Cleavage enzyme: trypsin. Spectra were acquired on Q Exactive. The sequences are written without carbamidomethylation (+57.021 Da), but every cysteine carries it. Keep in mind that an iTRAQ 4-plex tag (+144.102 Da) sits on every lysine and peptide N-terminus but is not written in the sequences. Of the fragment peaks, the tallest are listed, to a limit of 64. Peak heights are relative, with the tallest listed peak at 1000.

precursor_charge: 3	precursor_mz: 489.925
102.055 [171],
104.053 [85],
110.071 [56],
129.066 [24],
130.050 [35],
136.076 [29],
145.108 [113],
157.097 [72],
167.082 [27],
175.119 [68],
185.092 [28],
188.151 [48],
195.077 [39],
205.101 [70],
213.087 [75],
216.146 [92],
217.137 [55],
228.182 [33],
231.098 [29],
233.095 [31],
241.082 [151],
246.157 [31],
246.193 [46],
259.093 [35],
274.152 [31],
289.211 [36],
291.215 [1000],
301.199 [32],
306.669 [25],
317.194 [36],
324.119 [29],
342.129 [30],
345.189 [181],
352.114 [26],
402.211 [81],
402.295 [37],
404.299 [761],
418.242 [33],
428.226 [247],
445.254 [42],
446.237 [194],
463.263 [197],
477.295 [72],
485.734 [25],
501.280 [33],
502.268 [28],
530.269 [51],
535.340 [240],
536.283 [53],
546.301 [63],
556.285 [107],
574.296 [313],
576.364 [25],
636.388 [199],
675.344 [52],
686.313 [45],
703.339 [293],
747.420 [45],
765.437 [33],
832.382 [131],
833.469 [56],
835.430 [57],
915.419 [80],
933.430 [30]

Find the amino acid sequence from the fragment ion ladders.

The 3+ precursor ion, m/z 489.925, has neutral mass 1466.753 Da.

y series, reading in from the C-terminus, initial value water plus a proton (19.018):
y1 291.215: +272.197 = K(+144.10)
y2 404.299: +113.084 = L/I
y3 535.340: +131.041 = M
y4 636.388: +101.048 = T
y5 765.437: +129.049 = E
Last y ion to whole peptide (MH+): 702.32 = an unassigned stretch

For the b series, read from the N-terminus and start from a proton (1.007):
b1 216.146: +215.139 = A with the terminal +144.10
b2 345.189: +129.043 = E
b3 446.237: +101.048 = T
b4 574.296: +128.059 = Q
b5 703.339: +129.043 = E
b6 832.382: +129.043 = E
b7 933.430: +101.048 = T
The last b ion falls 516.32 short of MH+ minus water, which corresponds to an unassigned stretch

Match: AETQEETMIK, calculated mass 1466.753 Da. The ladders do not distinguish L from I.

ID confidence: firm, 99%
Labelled peaks: imm E = 102.06, imm M = 104.05, intact tag = 145.11, a1 = 188.15, TM-CO internal = 205.10, ET-H2O internal = 213.09, b1 = 216.15, ET internal = 231.10, TM internal = 233.10, EE-H2O internal = 241.08, EE internal = 259.09, y1 = 291.22, a2 = 317.19, b2 = 345.19, y2 = 404.30, a3 = 418.24, b3-H2O = 428.23, b3 = 446.24, y3 = 535.34, a4 = 546.30, b4-H2O = 556.29, b4 = 574.30, y4 = 636.39, a5 = 675.34, b5-NH3 = 686.31, b5 = 703.34, y5-H2O = 747.42, y5 = 765.44, b6 = 832.38, b7-H2O = 915.42, b7 = 933.43